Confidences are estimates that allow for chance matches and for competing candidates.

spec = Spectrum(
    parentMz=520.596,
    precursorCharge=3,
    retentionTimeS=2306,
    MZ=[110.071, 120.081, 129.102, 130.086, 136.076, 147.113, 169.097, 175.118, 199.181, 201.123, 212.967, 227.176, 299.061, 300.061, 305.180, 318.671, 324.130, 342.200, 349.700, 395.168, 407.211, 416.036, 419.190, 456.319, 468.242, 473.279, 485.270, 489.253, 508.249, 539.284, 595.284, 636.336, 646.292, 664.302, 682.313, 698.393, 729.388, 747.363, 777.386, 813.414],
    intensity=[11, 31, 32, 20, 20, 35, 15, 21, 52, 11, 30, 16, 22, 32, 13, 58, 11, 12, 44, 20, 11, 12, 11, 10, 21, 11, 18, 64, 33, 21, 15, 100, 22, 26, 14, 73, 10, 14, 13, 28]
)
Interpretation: ADHALSSLEPAYSAK
Confidence: 99%
Modifications: none; Elemental formula: C68H106N18O24; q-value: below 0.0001; Precursor neutral mass: 1558.766 Da; Stretches of unproven order: A1-H3, L8-E9, S13-A14
Fragment assignments: y6 636.336 | y6^2+ 318.671 | y1 147.113 | b5 508.249 | y1-H2O 129.102 | b7-H2O 664.302 | y4 468.242 | y5 539.284 | imm. Y 136.076 | b4 395.168 | y1-NH3 130.086 | b6 595.284 | internal PA 169.097 | b7 682.313 | y7-H2O 747.363 | b8-H2O 777.386 | y3 305.180 | internal PAYS 419.190 | imm. H 110.071 | y2-NH3 201.123 | b3 324.130

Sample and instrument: The material is from Bos taurus. Sample details: strain: German Holstein; material: kidney cortex and medulla; medium: total mixed ration, 15% crude protein. Enzyme: trypsin. MS instrument: Q Exactive HF.